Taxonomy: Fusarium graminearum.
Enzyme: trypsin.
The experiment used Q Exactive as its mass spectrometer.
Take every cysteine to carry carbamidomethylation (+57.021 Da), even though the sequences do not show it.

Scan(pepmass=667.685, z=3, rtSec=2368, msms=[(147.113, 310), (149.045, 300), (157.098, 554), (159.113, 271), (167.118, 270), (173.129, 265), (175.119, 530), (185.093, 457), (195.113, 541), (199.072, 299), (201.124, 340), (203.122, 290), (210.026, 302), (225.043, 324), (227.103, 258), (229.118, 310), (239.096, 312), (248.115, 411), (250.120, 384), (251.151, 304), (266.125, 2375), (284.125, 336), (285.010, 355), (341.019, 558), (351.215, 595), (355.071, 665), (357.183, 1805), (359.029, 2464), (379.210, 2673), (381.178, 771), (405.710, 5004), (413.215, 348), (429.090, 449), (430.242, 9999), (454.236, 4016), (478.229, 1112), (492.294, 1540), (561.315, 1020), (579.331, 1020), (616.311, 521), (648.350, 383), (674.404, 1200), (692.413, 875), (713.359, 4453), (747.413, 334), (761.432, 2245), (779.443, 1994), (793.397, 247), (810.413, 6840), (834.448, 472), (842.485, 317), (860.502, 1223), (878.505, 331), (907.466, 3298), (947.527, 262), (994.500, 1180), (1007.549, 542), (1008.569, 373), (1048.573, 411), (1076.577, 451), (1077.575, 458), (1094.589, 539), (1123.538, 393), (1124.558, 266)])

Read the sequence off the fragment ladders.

A precursor at m/z 667.685 with charge 3+ means a neutral mass of 2000.033 Da.

With water plus a proton (19.018) as the starting point, the y ladder from the C-terminus reads:
y1 175.119: +156.101 = R
y ion 430.242: +255.123 = an unassigned stretch
y ion 616.311: +186.069 = tentatively W, or A + D, or E + G, order unknown
y ion 713.359: +97.048 = P
y ion 810.413: +97.054 = P
y ion 907.466: +97.053 = P
y ion 994.500: +87.034 = S
y ion 1123.538: +129.038 = E
Interval from the last y ion to the full peptide (MH+): 877.50 = an unassigned stretch

b series, N-terminal end first, starting from the mass of a proton (1.007):
b ion 266.125: +265.118 = tentatively H + Q, order unknown
b ion 379.210: +113.085 = L/I
b ion 492.294: +113.084 = L/I
b ion 579.331: +87.037 = S
b ion 692.413: +113.082 = L/I
b ion 779.443: +87.030 = S
b ion 878.505: +99.062 = V
b ion 1007.549: +129.044 = E
b ion 1094.589: +87.040 = S

That gives [gap 265.118]LLSLSVESPPP[gap 186.069][gap 255.123]R; these steps do not settle the rest. I and L are not distinguished.

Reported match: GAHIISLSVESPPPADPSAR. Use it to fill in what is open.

265.118 = GAH (calculated 265.117)
186.069 = AD (calculated 186.064)
255.123 = PSA (calculated 255.122)
Total: 2000.033 Da calculated, 2000.033 Da from the precursor.

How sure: high
Fragment ions: 157.098: int SP-CO; 167.118: int PP-CO; 173.129: int IS-CO; 175.119: y1; 185.093: int SP; 195.113: int PP; 201.124: int IS; 229.118: int VE; 248.115: b3-H2O; 251.151: int HI; 266.125: b3; 284.125: int PAD; 351.215: a4; 357.183: y7++; 379.210: b4; 381.178: int PPAD; 405.710: y8++; 413.215: y4-NH3; 430.242: y4; 454.236: y9++; 478.229: int PPPAD; 492.294: b5; 561.315: b6-H2O; 579.331: b6; 616.311: y6; 674.404: b7-H2O; 692.413: b7; 713.359: y7; 761.432: b8-H2O; 779.443: b8; 810.413: y8; 860.502: b9-H2O; 878.505: b9; 907.466: y9; 994.500: y10; 1007.549: b10; 1076.577: b11-H2O; 1077.575: b11-H2O M+1; 1094.589: b11; 1123.538: y11